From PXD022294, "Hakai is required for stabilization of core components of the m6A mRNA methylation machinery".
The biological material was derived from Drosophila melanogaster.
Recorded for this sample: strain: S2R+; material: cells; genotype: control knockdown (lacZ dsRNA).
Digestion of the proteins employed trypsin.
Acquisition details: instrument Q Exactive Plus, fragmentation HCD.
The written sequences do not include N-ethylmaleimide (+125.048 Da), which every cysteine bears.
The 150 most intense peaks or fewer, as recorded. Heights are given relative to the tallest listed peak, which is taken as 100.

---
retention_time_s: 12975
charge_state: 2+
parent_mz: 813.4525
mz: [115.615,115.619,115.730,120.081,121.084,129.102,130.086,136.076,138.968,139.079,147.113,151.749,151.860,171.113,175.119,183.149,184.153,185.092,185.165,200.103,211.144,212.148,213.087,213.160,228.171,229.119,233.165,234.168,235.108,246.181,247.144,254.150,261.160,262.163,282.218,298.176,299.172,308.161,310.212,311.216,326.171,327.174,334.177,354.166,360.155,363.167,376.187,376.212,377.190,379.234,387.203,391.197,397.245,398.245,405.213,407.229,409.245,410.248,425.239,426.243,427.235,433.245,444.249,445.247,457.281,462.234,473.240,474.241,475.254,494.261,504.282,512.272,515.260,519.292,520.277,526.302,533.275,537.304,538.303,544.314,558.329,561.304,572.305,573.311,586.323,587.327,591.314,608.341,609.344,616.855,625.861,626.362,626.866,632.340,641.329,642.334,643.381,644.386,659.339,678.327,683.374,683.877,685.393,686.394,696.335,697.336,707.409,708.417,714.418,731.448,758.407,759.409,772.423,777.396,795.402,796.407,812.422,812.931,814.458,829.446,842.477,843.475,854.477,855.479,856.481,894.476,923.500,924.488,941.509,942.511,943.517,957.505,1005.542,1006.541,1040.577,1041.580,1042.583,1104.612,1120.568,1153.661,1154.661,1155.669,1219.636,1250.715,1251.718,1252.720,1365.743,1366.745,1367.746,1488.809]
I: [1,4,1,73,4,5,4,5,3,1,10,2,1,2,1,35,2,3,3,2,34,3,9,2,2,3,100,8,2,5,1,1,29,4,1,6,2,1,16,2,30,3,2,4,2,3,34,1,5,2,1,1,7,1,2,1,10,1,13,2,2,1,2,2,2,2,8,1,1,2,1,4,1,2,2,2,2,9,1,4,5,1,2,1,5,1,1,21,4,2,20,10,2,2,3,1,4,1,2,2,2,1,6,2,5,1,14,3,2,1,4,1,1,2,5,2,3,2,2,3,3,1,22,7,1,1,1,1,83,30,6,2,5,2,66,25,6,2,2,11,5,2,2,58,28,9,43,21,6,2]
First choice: FIDPIVSFVAQYVK - 99%
Modified residues: none
Matched intensity: 89%
Bonds covered: 12 of 13
Precursor neutral mass: 1624.890 Da
Residues whose order the peaks leave open: F1-I2
Interpreted peaks: 147.113 -> y1, 246.181 -> y2, 409.245 -> y3, 537.304 -> y4, 608.341 -> y5, 707.409 -> y6, 854.477 -> y7, 941.509 -> y8, 1040.577 -> y9, 1153.661 -> y10, 1250.715 -> y11, 625.861 -> y11^2, 1365.743 -> y12, 683.374 -> y12^2, 261.160 -> b2, 376.187 -> b3, 473.240 -> b4, 586.323 -> b5, 685.393 -> b6, 772.423 -> b7, 129.102 -> y1-H2O, 130.086 -> y1-NH3, 228.171 -> y2-H2O, 519.292 -> y4-H2O, 520.277 -> y4-NH3, 591.314 -> y5-NH3, 923.500 -> y8-H2O, 924.488 -> y8-NH3, 616.855 -> y11-H2O^2, 233.165 -> a2, 445.247 -> a4, 558.329 -> a5, 171.113 -> int(VA), 183.149 -> int(PI-CO), 185.092 -> int(DP-CO), 185.165 -> int(IV-CO), 200.103 -> int(AQ), 211.144 -> int(PI), 213.087 -> int(DP), 213.160 -> int(IV), 229.119 -> int(ID), 235.108 -> int(SF), 247.144 -> int(FV), 299.172 -> int(VAQ), 310.212 -> int(PIV), 326.171 -> int(IDP), 334.177 -> int(VSF), 363.167 -> int(AQY), 391.197 -> int(QYV), 397.245 -> int(PIVS), 405.213 -> int(SFVA), 425.239 -> int(DPIV), 433.245 -> int(VSFV), 462.234 -> int(VAQY), 544.314 -> int(PIVSF), 643.381 -> int(PIVSFV), 120.081 -> immonium F, 136.076 -> immonium Y, 121.084 -> immonium F 13C, 184.153 -> int(PI-CO) 13C, 212.148 -> int(PI) 13C, 234.168 -> a2 13C, 262.163 -> b2 13C, 311.216 -> int(PIV) 13C, 327.174 -> int(IDP) 13C, 377.190 -> b3 13C, 398.245 -> int(PIVS) 13C, 410.248 -> y3 13C, 426.243 -> int(DPIV) 13C, 474.241 -> b4 13C, 538.303 -> y4 13C, 587.327 -> b5 13C, 609.344 -> y5 13C, 626.362 -> y11^2 13C, 626.866 -> y11^2 13C2, 644.386 -> int(PIVSFV) 13C, 683.877 -> y12^2 13C, 686.394 -> b6 13C, 708.417 -> y6 13C, 855.479 -> y7 13C, 856.481 -> y7 13C2, 942.511 -> y8 13C, 943.517 -> y8 13C2, 1041.580 -> y9 13C, 1042.583 -> y9 13C2, 1154.661 -> y10 13C, 1155.669 -> y10 13C2, 1251.718 -> y11 13C, 1252.720 -> y11 13C2, 1366.745 -> y12 13C, 1367.746 -> y12 13C2